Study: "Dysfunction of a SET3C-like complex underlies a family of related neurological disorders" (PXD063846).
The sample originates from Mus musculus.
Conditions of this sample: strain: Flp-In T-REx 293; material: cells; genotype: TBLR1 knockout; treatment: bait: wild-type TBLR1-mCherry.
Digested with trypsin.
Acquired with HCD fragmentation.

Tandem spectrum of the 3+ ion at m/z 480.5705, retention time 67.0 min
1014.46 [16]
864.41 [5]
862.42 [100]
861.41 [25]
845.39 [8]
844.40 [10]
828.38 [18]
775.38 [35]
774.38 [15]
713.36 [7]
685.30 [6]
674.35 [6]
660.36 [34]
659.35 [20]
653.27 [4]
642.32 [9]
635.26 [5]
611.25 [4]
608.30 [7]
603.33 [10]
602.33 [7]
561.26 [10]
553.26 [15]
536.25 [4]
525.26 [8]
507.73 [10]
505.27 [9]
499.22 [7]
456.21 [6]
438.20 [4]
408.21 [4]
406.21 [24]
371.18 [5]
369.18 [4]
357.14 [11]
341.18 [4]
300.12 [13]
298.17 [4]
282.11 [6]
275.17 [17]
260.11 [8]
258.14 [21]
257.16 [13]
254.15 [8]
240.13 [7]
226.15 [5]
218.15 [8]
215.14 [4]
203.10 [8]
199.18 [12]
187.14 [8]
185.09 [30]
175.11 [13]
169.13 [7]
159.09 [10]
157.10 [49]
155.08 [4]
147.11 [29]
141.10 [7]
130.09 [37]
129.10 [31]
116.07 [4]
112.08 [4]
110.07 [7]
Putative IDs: unknown
Observed mass: 1438.690 Da